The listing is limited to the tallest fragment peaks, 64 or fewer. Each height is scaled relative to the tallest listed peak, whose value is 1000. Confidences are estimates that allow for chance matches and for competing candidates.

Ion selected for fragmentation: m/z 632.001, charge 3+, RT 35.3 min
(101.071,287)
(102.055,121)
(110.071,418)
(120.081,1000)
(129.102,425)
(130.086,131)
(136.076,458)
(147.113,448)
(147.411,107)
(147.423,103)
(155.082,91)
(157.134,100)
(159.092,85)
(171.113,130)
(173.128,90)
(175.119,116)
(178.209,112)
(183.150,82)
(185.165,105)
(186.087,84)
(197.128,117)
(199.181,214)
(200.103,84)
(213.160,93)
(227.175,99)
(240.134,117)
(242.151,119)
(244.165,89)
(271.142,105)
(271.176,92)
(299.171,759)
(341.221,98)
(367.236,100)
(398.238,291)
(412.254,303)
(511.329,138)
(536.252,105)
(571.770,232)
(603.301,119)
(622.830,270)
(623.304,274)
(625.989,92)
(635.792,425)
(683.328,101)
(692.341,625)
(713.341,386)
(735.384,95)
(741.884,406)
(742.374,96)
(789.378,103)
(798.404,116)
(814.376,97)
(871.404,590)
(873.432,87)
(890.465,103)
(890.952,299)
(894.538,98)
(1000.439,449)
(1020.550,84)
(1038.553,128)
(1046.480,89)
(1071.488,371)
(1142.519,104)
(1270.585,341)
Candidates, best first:
1) IGQLVLGAAAEGTGGEHWK (firm, 99%)
Modifications: none
Monoisotopic mass: 1892.9745 Da
Stretches of unproven order: G7-A8, G14-W18
Peak assignments: Q immonium (101.071); E immonium (102.055); H immonium (110.071); y1-H2O (129.102); y1-NH3 (130.086); y1 (147.113); W immonium (159.092); b2 (171.113); internal LV-CO (185.165); internal GQ (186.087); internal GAA (200.103); internal LV (213.160); internal QL (242.151); internal GAAA (271.142); a3 (271.176); b3 (299.171); internal QLV (341.221); internal GQLV (398.238); b4 (412.254); b5 (511.329); y10++ (536.252); y11++ (571.770); precursor-H2O+++ (625.989); y13++ (635.792); y14-H2O++ (683.328); y14++ (692.341); y6 (713.341); y15++ (741.884); y15++ isotope (742.374); y16++ (798.404); y7 (814.376); y8 (871.404); y18++ (890.952); b10 (894.538); y9 (1000.439); y10 (1071.488); y11 (1142.519); y13 (1270.585)

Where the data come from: Conditions of this sample: run type: standard; material: synthetic tryptic peptide pool. Acquisition: HCD on Orbitrap Fusion ETD. The peptides are synthetic standards.